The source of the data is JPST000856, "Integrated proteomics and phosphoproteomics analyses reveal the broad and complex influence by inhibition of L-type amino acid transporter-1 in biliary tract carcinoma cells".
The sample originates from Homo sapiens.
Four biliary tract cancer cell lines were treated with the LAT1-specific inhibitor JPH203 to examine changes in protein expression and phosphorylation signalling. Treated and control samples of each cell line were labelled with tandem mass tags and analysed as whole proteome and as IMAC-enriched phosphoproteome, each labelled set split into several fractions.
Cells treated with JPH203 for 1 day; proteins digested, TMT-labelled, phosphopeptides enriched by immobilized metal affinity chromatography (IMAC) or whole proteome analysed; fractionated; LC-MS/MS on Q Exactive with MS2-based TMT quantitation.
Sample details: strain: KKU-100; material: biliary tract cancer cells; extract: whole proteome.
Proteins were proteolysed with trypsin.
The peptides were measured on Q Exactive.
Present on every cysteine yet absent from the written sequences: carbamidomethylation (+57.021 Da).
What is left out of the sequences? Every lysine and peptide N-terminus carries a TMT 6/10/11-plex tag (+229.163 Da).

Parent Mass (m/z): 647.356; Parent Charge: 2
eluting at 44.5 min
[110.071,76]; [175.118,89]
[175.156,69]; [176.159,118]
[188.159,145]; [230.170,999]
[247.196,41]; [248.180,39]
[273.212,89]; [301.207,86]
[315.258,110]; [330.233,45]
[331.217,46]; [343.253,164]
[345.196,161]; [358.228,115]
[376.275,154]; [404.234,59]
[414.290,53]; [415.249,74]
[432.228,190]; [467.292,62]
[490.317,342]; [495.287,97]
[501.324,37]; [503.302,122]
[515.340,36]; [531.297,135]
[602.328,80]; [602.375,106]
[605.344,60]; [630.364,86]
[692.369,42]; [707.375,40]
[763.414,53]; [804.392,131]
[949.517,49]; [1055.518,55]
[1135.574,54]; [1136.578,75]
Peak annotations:
- 376.275: y1
- 490.317: y2
- 605.344: y3
- 763.414: y5
- 949.517: y7
- 345.196: b1
- 432.228: b2
- 531.297: b3
- 602.328: b4
- 804.392: b6
- 404.234: a2
- 503.302: a3
- 230.170: tag ion
Suggested sequence: DSVASN(deam)NK
ID confidence: 99%
Calculated mass: 1292.6978 Da; Protein: Nucleolar protein 8 (NOL8, Q76FK4); Location: 591-598; Protein's organism: Homo sapiens; Observed mass: 1292.697 Da; Residues the ladder does not order: none